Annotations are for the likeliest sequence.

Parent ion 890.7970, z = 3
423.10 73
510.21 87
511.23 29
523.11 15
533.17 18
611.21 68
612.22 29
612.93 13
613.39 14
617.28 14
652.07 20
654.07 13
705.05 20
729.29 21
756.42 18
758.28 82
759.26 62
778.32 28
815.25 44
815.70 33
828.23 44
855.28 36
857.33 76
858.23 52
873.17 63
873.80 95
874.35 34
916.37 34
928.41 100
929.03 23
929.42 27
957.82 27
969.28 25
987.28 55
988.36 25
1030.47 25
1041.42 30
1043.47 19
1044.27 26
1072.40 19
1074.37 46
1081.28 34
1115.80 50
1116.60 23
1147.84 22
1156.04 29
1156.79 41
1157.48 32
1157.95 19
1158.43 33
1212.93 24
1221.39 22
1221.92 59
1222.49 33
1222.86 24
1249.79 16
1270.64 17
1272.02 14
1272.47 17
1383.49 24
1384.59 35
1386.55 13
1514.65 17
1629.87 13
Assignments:
423.10: y3+ +FEK
510.21: y4+ +S
611.21: y5+ +T
758.28: y6+ +F
857.33: y7+ +V
928.41: y8+ +A
1041.42: y9+ +L
1074.37: y19++
1156.04: y20++ +Y
1221.92: y21++ +M
523.11: b4+
652.07: b5+ +E
916.37: b7+ +TY
987.28: b8+ +A
1044.27: b9+ +G
1157.48: b10+ +L
1383.49: b12+ +IL
1629.87: b14+ +FV
815.25: b14++
1030.47: b18++
1081.28: b19++ +T
969.28: b8-H2O+
1270.64: b11+ or y11-NH3+
511.23: y4+ isotope
612.22: y5+ isotope
858.23: y7+ isotope
988.36: b8+ isotope
Rank 1: DIMYETYAGLILFVLAVFTSFEK
Estimated confidence: 0.99
Modifications: none
Formula: C129H192N24O35S
Monoisotopic mass: 2669.3703 Da
Mass error: -0.4 ppm
Cleavages seen: 16 of 22
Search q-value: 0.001
Species: Saccharomyces cerevisiae

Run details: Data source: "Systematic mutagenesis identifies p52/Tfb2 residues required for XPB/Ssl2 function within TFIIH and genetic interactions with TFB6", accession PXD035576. This one is from Saccharomyces cerevisiae. Experimental condition: material: Rad3-protein A immunoprecipitate (TFIIH) from whole-cell extract; medium: CSM minus leucine; extract: IgG pull-down, TEV elution, trypsin digest. The digestion used trypsin. Acquisition instrument: Orbitrap Eclipse. Fragments were measured at unit resolution, so match them within 0.5 m/z.